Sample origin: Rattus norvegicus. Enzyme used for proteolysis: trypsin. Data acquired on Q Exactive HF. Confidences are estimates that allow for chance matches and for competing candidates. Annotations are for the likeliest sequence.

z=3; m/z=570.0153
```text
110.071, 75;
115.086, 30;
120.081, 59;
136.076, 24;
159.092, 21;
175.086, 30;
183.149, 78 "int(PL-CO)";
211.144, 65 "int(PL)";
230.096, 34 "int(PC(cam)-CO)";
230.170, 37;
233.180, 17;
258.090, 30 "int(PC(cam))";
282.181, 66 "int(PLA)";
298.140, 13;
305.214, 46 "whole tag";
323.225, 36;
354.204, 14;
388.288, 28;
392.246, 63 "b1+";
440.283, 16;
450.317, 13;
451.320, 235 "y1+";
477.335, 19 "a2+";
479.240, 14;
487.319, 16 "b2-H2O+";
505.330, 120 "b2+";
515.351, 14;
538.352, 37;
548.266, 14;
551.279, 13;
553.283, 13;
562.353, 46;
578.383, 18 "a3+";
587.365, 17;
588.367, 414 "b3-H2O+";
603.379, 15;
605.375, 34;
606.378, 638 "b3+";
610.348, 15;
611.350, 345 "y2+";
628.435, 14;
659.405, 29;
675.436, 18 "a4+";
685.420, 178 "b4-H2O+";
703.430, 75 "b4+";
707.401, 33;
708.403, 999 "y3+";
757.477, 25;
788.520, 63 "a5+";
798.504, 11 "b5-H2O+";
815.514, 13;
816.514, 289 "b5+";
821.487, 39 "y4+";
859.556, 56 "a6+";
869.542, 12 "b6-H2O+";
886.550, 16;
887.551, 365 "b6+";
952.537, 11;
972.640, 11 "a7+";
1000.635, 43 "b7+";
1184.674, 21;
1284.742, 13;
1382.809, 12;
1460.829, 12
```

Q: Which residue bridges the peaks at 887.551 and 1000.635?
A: The interval measures 113.084 and matches leucine or isoleucine (L/I), residue mass 113.084.

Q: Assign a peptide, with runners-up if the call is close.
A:
- (tmtpro)-SITPLALPC(cam)K(tmtpro)	confident

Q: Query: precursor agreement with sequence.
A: From the calculated m/z, 570.0156, an error of -0.5 ppm follows.

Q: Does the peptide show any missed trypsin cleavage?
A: No, none.

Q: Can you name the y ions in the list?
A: y1, y2, y3 and y4.